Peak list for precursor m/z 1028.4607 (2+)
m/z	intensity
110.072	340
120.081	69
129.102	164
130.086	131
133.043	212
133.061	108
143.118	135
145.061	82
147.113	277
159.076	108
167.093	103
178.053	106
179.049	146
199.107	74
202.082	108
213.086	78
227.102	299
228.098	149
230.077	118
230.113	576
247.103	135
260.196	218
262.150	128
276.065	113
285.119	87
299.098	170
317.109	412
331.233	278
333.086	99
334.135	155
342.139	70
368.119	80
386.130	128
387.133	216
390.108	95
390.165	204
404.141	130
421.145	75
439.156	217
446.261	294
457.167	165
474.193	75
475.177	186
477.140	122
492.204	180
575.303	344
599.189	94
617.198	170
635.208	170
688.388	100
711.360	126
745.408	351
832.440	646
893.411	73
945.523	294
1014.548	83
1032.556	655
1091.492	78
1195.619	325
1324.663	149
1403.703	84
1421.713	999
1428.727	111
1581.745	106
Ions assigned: 147.11 y1 +K | 260.20 y2 +L | 331.23 y3 +A | 446.26 y4 +D | 575.30 y5 +E | 688.39 y6 +I | 745.41 y7 +G | 832.44 y8 +S | 945.52 y9 +L | 1032.56 y10 +S | 1195.62 y11 +Y | 1324.66 y12 +E | 1421.71 y13 +P | 711.36 y13^2+ | 1581.75 y14 +C[Carbamidomethyl] | 159.08 b2 +AS | 475.18 b6 | 635.21 b7 +C[Carbamidomethyl] | 129.10 y1-H2O | 130.09 y1-NH3 | 1014.55 y10-H2O | 1403.70 y13-H2O | 228.10 b3-H2O | 285.12 b4-H2O | 342.14 b5-H2O | 457.17 b6-H2O | 617.20 b7-H2O | 145.06 int. SG | 199.11 int. PE-CO | 202.08 int. SGG | 227.10 int. PE | 230.08 int. GGD | 276.07 int. DC[Carbamidomethyl] | 317.11 int. SGGD | 333.09 int. GDC[Carbamidomethyl] | 387.13 int. C[Carbamidomethyl]PE | 390.11 int. GGDC[Carbamidomethyl] | 390.17 int. PEY | 133.04 imm. C(cam)
Putative peptide: ASSGGDC[Carbamidomethyl]PEYSLSGIEDALK
Confidence: secure, 99%
Mods: carbamidomethylation on C7 | Formula: C85H134N22O35S | Theoretical neutral mass: 2054.9103 Da | Intensity explained: 71% | Protein match: VWFA domain-containing protein (BOX15_Mlig022224g1, A0A267GJ37) | Protein's organism: Macrostomum lignano | Residues the ladder does not order: A1-S2, S3-D6

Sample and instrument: Organism(s): Macrostomum lignano. Sample conditions: strain: DV1; material: adhesive footprints. Peptides were produced with trypsin as the protease. Instrument: Q Exactive, HCD.